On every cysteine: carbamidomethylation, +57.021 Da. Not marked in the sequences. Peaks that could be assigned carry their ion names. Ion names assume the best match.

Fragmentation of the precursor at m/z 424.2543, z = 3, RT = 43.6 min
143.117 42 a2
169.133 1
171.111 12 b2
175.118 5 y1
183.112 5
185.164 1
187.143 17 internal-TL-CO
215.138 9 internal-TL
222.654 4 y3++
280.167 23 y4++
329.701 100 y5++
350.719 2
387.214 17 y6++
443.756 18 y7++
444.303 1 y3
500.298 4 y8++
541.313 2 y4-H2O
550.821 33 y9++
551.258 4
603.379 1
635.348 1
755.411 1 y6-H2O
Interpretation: AVTLLDVDRLR, high
Formula: C55H99N17O17 | Intensity explained: 95% | Cleavages seen: 8 of 10 | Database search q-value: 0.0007 | Neutral mass: 1269.741 Da | Residues the ladder does not order: A1-V2, R9-L10

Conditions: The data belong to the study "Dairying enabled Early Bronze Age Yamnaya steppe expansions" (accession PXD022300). For digestion, trypsin was used. Mass spectrometer used: Q Exactive HF.